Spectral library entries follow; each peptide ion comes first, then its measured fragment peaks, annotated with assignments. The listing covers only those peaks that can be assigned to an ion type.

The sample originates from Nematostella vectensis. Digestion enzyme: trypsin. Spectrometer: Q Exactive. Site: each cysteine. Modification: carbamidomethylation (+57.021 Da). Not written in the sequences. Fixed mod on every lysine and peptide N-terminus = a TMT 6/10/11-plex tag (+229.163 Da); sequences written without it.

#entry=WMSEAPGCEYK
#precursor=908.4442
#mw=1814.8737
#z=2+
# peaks
moz: 136.075; abundance: 3; ion: Imm-Y
moz: 230.169; abundance: 100; ion: whole tag
moz: 376.274; abundance: 25; ion: y1
moz: 388.254; abundance: 14; ion: a1
moz: 416.248; abundance: 34; ion: b1
moz: 444.153; abundance: 3; ion: int. PGCE
moz: 491.745; abundance: 2; ion: y6++
moz: 519.293; abundance: 4; ion: a2
moz: 539.337; abundance: 20; ion: y2
moz: 547.288; abundance: 17; ion: b2
moz: 606.326; abundance: 2; ion: a3
moz: 634.320; abundance: 13; ion: b3
moz: 668.380; abundance: 6; ion: y3
moz: 735.368; abundance: 12; ion: a4
moz: 745.350; abundance: 6; ion: b4-H2O
moz: 763.362; abundance: 45; ion: b4
moz: 806.404; abundance: 7; ion: a5
moz: 828.410; abundance: 4; ion: y4
moz: 834.398; abundance: 34; ion: b5
moz: 982.483; abundance: 69; ion: y6
moz: 988.473; abundance: 2; ion: b7
moz: 1053.521; abundance: 19; ion: y7
moz: 1148.502; abundance: 2; ion: b8
moz: 1182.561; abundance: 5; ion: y8
moz: 1269.595; abundance: 13; ion: y9
moz: 1277.543; abundance: 5; ion: b9
moz: 1400.632; abundance: 14; ion: y10
moz: 1440.608; abundance: 3; ion: b10
END
Probability correct: 0.99

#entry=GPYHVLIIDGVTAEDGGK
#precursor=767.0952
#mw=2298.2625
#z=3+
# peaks
moz: 110.071; abundance: 30; ion: Imm-H
moz: 145.097; abundance: 4; ion: int. TA-CO
moz: 173.091; abundance: 6; ion: int. TA
moz: 199.180; abundance: 4; ion: int. LI-CO
moz: 201.086; abundance: 1; ion: int. AE
moz: 213.159; abundance: 2; ion: int. VL
moz: 227.174; abundance: 3; ion: int. LI
moz: 230.169; abundance: 13; ion: whole tag
moz: 258.144; abundance: 1; ion: int. GVT
moz: 286.138; abundance: 2; ion: int. IDG
moz: 287.190; abundance: 1; ion: b1
moz: 376.274; abundance: 7; ion: y1
moz: 433.296; abundance: 6; ion: y2
moz: 519.310; abundance: 2; ion: a3
moz: 547.305; abundance: 15; ion: b3
moz: 605.343; abundance: 14; ion: y4
moz: 656.369; abundance: 12; ion: a4
moz: 684.364; abundance: 100; ion: b4
moz: 716.374; abundance: 3; ion: y5-H2O
moz: 734.385; abundance: 10; ion: y5
moz: 755.437; abundance: 7; ion: a5
moz: 783.431; abundance: 89; ion: b5
moz: 805.421; abundance: 9; ion: y6
moz: 868.520; abundance: 6; ion: a6
moz: 896.515; abundance: 64; ion: b6
moz: 906.469; abundance: 12; ion: y7
moz: 1005.536; abundance: 1; ion: y8
moz: 1009.599; abundance: 21; ion: b7
moz: 1062.559; abundance: 5; ion: y9
moz: 1122.682; abundance: 3; ion: b8
moz: 1177.586; abundance: 4; ion: y10
moz: 1237.709; abundance: 6; ion: b9
moz: 1290.669; abundance: 2; ion: y11
moz: 1294.730; abundance: 6; ion: b10
moz: 1476.833; abundance: 1; ion: b12-H2O
END
Probability correct: 0.99

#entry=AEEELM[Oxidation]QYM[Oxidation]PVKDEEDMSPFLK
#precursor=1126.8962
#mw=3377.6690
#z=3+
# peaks
moz: 120.081; abundance: 7; ion: Imm-F
moz: 136.075; abundance: 10; ion: Imm-Y
moz: 230.169; abundance: 100; ion: whole tag
moz: 273.211; abundance: 12; ion: a1
moz: 301.206; abundance: 16; ion: b1
moz: 376.274; abundance: 60; ion: y1
moz: 402.254; abundance: 6; ion: a2
moz: 430.248; abundance: 16; ion: b2
moz: 489.358; abundance: 18; ion: y2
moz: 559.289; abundance: 19; ion: b3
moz: 660.338; abundance: 8; ion: a4
moz: 688.331; abundance: 37; ion: b4
moz: 733.478; abundance: 46; ion: y4
moz: 773.420; abundance: 7; ion: a5
moz: 801.416; abundance: 35; ion: b5
moz: 820.508; abundance: 16; ion: y5
moz: 884.451; abundance: 14; ion: b6-CH4SO
moz: 951.550; abundance: 30; ion: y6
moz: 1012.511; abundance: 16; ion: b7-CH4SO
moz: 1066.577; abundance: 11; ion: y7
moz: 1076.515; abundance: 8; ion: b7
moz: 1105.562; abundance: 39; ion: precursor-CH4SO+++
moz: 1195.621; abundance: 8; ion: y8
moz: 1322.611; abundance: 7; ion: b9-CH4SO
moz: 1324.666; abundance: 13; ion: y9
moz: 1439.691; abundance: 10; ion: y10
moz: 1796.944; abundance: 12; ion: y11
moz: 2076.104; abundance: 13; ion: y14-CH4SO
moz: 2239.153; abundance: 6; ion: y15-CH4SO
moz: 2364.114; abundance: 11; ion: b16-CH4SO
END
Probability correct: 0.99

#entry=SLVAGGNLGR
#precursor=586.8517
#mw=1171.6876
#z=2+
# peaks
moz: 112.087; abundance: 20; ion: Imm-R-NH3
moz: 157.108; abundance: 5; ion: y1-H2O
moz: 158.092; abundance: 28; ion: y1-NH3
moz: 175.118; abundance: 72; ion: y1
moz: 215.113; abundance: 19; ion: y2-NH3
moz: 229.092; abundance: 9; ion: int. GGN
moz: 230.169; abundance: 100; ion: whole tag
moz: 232.140; abundance: 10; ion: y2
moz: 250.135; abundance: 4; ion: y5-NH3++
moz: 289.206; abundance: 18; ion: a1
moz: 300.130; abundance: 7; ion: int. AGGN
moz: 317.201; abundance: 52; ion: b1
moz: 328.197; abundance: 12; ion: y3-NH3
moz: 342.176; abundance: 3; ion: int. GGNL
moz: 345.223; abundance: 6; ion: y3
moz: 402.290; abundance: 17; ion: a2
moz: 412.275; abundance: 5; ion: b2-H2O
moz: 430.285; abundance: 51; ion: b2
moz: 442.239; abundance: 8; ion: y4-NH3
moz: 499.261; abundance: 4; ion: y5-NH3
moz: 501.358; abundance: 10; ion: a3
moz: 516.288; abundance: 4; ion: y5
moz: 529.353; abundance: 50; ion: b3
moz: 573.309; abundance: 15; ion: y6
moz: 600.390; abundance: 40; ion: b4
moz: 627.319; abundance: 4; ion: y7-NH3
moz: 644.345; abundance: 42; ion: y7
moz: 657.411; abundance: 13; ion: b5
moz: 714.433; abundance: 30; ion: b6
moz: 743.413; abundance: 35; ion: y8
moz: 800.482; abundance: 14; ion: a7
moz: 828.474; abundance: 60; ion: b7
moz: 856.497; abundance: 28; ion: y9
moz: 913.568; abundance: 5; ion: a8
moz: 941.558; abundance: 10; ion: b8
moz: 998.581; abundance: 9; ion: b9
END
Probability correct: 0.99